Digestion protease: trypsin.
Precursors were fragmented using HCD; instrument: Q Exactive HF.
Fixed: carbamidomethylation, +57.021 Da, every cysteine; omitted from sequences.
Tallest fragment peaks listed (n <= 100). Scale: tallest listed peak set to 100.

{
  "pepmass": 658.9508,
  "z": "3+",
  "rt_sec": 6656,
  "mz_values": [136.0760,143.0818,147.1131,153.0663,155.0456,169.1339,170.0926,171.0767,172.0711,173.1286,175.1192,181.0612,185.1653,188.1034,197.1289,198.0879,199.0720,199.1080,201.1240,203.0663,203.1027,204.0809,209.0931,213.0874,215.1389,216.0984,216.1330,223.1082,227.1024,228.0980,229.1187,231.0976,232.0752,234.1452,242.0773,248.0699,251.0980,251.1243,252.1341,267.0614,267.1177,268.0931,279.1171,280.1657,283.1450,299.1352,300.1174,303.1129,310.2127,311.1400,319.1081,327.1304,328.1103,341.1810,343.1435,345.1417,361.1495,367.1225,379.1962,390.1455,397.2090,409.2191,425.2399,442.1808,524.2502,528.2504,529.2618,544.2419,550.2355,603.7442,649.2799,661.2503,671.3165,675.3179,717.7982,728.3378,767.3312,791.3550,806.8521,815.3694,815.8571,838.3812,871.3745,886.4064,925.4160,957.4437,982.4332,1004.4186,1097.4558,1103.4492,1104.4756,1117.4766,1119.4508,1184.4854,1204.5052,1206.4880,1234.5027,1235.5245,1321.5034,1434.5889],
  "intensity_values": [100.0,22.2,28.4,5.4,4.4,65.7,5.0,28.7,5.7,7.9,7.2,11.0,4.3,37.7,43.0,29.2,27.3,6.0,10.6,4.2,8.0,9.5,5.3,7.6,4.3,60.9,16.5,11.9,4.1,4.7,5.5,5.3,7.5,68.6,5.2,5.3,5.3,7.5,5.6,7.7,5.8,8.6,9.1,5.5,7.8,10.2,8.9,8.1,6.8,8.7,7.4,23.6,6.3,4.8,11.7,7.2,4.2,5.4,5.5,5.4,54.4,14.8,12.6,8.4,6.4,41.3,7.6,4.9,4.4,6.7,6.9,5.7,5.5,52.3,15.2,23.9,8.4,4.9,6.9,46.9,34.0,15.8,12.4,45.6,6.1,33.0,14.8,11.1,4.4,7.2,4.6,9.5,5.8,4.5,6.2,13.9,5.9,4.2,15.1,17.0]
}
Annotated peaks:
- 147.1131: y1+ +K
- 234.1452: y2+ +S
- 397.2090: y3+ +Y
- 199.1080: y3++
- 528.2504: y4+ +M
- 675.3179: y5+ +F
- 838.3812: y6+ +Y
- 925.4160: y7+ +S
- 982.4332: y8+ +G
- 1097.4558: y9+ +D
- 1184.4854: y10+ +S
- 1321.5034: y11+ +D(na)
- 661.2503: y11++
- 1434.5889: y12+ +L
- 717.7982: y12++
- 767.3312: y13++ +V
- 815.8571: y14++ +P
- 544.2419: y14+++
- 216.0984: b2+ +NT
- 345.1417: b3+ +E
- 791.3550: b7+
- 216.1330: y2-H2O+
- 379.1962: y3-H2O+
- 806.8521: y14-H2O++
- 871.3745: y15-H2O++
- 198.0879: b2-H2O+
- 199.0720: b2-NH3+
- 327.1304: b3-H2O+
- 328.1103: b3-NH3+
- 1119.4508: b11-H2O+
- 188.1034: a2+
- 169.1339: internal PV-CO
- 197.1289: internal PV
- 203.0663: internal SD
- 203.1027: internal TE-CO
- 209.0931: internal EP-H2O
- 213.0874: internal TE-H2O
- 227.1024: internal EP
- 231.0976: internal TE
- 279.1171: internal FM
- 283.1450: internal YF-CO
- 310.2127: internal PVL
- 311.1400: internal YF
- 442.1808: internal YFM
- 649.2799: internal PVLD(na)SD
- 136.0760: Imm-Y
Sequences that fit:
1) NTEPVLDSDGSYFMYSK plus a sodium ion in place of a proton (+21.982 Da), site not determined - 90%